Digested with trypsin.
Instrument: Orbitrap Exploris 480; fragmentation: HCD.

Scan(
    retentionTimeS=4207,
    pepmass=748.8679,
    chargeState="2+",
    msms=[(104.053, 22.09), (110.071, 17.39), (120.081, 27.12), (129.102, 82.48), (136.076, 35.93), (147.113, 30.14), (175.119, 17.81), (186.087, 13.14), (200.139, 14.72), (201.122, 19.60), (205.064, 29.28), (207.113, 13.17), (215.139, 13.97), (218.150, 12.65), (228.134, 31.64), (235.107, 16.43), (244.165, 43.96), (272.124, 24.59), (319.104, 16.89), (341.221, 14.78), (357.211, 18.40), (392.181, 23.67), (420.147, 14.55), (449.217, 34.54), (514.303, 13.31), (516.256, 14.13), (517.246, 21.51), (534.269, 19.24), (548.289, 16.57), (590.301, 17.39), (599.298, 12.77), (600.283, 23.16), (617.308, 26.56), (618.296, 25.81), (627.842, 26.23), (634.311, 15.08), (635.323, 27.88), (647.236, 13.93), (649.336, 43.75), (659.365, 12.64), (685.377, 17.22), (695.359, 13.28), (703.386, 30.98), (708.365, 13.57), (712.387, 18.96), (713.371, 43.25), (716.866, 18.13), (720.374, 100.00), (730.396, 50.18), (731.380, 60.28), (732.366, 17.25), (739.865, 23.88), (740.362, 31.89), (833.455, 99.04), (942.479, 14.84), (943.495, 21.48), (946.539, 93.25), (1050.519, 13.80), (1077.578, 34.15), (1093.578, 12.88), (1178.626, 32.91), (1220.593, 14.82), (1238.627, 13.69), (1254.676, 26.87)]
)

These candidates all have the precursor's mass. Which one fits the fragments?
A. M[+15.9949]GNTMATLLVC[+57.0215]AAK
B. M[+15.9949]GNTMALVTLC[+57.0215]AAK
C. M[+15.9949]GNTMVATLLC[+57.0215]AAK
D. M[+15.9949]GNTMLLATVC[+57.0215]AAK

Answer: D
Matched b and y ions stand at 10 for A, 9 for B, 9 for C and 12 for D.

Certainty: 99%
Fragment assignments: 104.053 (M immonium), 129.102 (y1-H2O), 147.113 (y1), 200.139 (y2-H2O), 201.122 (y2-NH3), 205.064 (b2), 218.150 (y2), 319.104 (b3), 449.217 (y4), 548.289 (y5), 600.283 (b6-CH4SO), 649.336 (y6), 716.866 (precursor-CH4SO++), 720.374 (y7), 739.865 (precursor-H2O++), 740.362 (precursor-H2O++ isotope), 833.455 (y8), 946.539 (y9), 1077.578 (y10), 1178.626 (y11)